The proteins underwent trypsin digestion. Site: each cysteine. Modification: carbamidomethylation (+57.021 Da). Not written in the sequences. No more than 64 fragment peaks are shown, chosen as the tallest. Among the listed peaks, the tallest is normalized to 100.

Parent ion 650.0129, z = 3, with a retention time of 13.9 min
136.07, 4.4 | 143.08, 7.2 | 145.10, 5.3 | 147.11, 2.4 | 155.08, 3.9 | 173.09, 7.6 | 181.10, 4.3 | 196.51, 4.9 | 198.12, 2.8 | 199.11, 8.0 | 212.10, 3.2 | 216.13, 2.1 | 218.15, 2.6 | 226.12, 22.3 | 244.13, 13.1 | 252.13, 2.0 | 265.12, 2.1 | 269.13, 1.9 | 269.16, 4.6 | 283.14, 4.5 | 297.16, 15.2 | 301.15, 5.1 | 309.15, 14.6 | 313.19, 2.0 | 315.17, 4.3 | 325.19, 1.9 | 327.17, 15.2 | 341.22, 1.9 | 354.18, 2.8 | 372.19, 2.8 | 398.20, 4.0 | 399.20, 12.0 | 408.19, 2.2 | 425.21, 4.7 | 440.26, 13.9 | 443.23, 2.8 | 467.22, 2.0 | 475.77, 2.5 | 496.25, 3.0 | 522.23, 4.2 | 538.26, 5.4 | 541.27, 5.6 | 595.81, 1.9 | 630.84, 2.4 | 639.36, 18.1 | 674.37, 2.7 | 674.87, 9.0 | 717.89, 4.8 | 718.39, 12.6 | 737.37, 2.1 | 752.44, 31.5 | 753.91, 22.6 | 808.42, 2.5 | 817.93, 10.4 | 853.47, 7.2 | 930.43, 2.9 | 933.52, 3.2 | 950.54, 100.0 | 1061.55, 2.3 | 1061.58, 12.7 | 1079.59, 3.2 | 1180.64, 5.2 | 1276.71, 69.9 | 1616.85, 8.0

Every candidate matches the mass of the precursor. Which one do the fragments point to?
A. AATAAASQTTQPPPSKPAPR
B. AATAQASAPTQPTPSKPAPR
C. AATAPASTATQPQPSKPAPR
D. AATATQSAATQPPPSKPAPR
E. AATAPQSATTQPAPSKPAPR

B fits best.

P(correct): 0.99
Interpreted peaks:
- b2, 143.08
- AT-CO internal, 145.10
- AT-H2O internal, 155.08
- AT internal, 173.09
- PT-H2O internal, 181.10
- PT internal, 199.11
- a3, 216.13
- b3-H2O, 226.12
- b3, 244.13
- TAQ-H2O internal, 283.14
- b4-H2O, 297.16
- TAQ internal, 301.15
- PTQ-H2O internal, 309.15
- PSK internal, 313.19
- b4, 315.17
- PTQ internal, 327.17
- ATAQ internal, 372.19
- APTQ internal, 398.20
- b5-H2O, 425.21
- y4, 440.26
- b5, 443.23
- y9²⁺, 475.77
- b6-H2O, 496.25
- y13²⁺, 674.37
- y14²⁺, 717.89
- y7, 752.44
- y9-NH3, 933.52
- y9, 950.54
- y10-NH3, 1061.58
- y12, 1276.71
- y16-NH3, 1616.85